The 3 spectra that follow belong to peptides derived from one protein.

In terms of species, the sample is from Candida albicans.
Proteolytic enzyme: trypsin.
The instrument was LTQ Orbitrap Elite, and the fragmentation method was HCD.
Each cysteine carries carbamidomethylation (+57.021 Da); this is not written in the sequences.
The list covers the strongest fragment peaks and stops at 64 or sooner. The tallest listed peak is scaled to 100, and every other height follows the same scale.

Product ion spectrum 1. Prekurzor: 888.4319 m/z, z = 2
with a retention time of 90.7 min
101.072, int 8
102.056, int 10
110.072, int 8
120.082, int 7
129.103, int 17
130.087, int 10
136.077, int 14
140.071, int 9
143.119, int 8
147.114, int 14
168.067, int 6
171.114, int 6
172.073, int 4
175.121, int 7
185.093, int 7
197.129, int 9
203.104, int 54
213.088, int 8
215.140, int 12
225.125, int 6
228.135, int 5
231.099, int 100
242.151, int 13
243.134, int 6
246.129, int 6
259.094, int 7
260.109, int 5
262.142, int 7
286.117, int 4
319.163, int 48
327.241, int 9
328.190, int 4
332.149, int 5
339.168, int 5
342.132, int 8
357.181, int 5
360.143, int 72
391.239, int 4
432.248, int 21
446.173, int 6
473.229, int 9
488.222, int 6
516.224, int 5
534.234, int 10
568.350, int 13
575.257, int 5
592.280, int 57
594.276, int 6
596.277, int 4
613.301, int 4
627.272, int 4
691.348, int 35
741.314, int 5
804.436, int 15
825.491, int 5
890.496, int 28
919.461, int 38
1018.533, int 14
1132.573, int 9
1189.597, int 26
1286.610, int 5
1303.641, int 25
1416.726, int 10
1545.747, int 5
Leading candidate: TEELNGNVDIVCIGDK
Estimated confidence: 99%
Assigned peaks:
102.056: Imm-E
129.103: y1-H2O+
130.087: y1-NH3+
143.119: internal-IG-CO
147.114: y1+
171.114: internal-IG
172.073: internal-NG
203.104: a2+
213.088: b2-H2O+
215.140: internal-EL-CO
225.125: internal-EL-H2O
228.135: internal-LN
231.099: b2+
243.134: internal-EL
259.094: internal-EE
260.109: internal-VC
262.142: y2+
286.117: internal-NGN
319.163: y3+
328.190: internal-VDI
332.149: a3+
339.168: internal-ELN-H2O
342.132: b3-H2O+
357.181: internal-ELN
360.143: b3+
432.248: y4+
446.173: internal-CIGD
473.229: b4+
488.222: internal-DIVC
575.257: y5-NH3+
592.280: y5+
627.272: b6-NH3+
691.348: y6+
741.314: b7-NH3+
804.436: y7+
919.461: y8+
1018.533: y9+
1132.573: y10+
1189.597: y11+
1286.610: y12-NH3+
1303.641: y12+
1416.726: y13+

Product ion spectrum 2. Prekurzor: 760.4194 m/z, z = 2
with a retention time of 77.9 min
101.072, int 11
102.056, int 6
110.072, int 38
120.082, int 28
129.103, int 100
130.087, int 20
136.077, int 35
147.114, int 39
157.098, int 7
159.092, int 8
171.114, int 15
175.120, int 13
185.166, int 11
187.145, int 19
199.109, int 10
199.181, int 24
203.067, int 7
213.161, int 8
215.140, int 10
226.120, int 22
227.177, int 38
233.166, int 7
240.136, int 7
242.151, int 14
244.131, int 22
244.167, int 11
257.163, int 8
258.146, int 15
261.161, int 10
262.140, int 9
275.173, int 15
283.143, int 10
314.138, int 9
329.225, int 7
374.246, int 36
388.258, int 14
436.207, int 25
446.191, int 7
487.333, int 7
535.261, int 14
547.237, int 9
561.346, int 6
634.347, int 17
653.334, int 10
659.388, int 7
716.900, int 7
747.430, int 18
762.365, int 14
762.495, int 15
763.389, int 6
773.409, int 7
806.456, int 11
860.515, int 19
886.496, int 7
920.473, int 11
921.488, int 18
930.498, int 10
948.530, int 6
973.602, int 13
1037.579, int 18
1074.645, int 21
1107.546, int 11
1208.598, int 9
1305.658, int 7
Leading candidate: SDDKTLLIVVSSDK
Estimated confidence: 99%
Assigned peaks:
129.103: y1-H2O+
130.087: y1-NH3+
147.114: y1+
203.067: b2+
244.131: y2-H2O+
262.140: y2+
436.207: y4+
446.191: b4+
547.237: b5+
634.347: y6+
659.388: y12++
716.900: y13++
747.430: y7+
773.409: b7+
860.515: y8+
886.496: b8+
973.602: y9+
1074.645: y10+

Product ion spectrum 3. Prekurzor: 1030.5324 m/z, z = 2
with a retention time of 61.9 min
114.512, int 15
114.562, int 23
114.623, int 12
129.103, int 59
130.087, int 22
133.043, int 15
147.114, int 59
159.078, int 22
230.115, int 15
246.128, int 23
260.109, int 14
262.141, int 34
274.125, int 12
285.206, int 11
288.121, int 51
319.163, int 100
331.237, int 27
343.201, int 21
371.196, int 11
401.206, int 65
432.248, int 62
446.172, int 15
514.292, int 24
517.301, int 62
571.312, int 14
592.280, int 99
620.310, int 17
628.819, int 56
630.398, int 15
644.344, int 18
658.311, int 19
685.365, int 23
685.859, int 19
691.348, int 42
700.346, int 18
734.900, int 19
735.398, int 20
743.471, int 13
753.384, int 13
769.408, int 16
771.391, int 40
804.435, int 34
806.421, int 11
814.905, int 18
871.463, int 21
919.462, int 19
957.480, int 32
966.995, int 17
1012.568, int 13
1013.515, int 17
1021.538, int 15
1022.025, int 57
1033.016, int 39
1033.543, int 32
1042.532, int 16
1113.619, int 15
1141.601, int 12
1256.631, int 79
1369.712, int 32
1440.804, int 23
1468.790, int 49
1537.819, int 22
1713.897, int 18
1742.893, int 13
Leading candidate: KRTEELNGNVDIVCIGDK
Estimated confidence: 99%
Assigned peaks:
129.103: y1-H2O+
130.087: y1-NH3+
133.043: Imm-C(cam)
147.114: y1+
246.128: internal-CI-CO
260.109: internal-VC
262.141: y2+
274.125: internal-CI
285.206: b2+
319.163: y3+
432.248: y4+
446.172: internal-CIGD
571.312: b10++
592.280: y5+
620.310: b11-NH3++
628.819: b11++
644.344: b5+
685.365: b12++
691.348: y6+
700.346: y13-NH3++
734.900: b13++
735.398: b13++ 13C
804.435: y7+
814.905: b14++
871.463: b7+
919.462: y8+
957.480: b17++
1021.538: prec-H2O++
1022.025: prec-NH3++
1042.532: b9+
1141.601: b10+
1256.631: b11+
1369.712: b12+
1468.790: b13+

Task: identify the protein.
ATP synthase subunit gamma (ATP3, A0A1D8PRY3).

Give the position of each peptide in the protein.
SDDKTLLIVVSSDK (87-100), KRTEELNGNVDIVCIGDK (116-133), TEELNGNVDIVCIGDK (118-133).

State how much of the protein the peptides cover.
11% of the protein: 32 of 294 residues.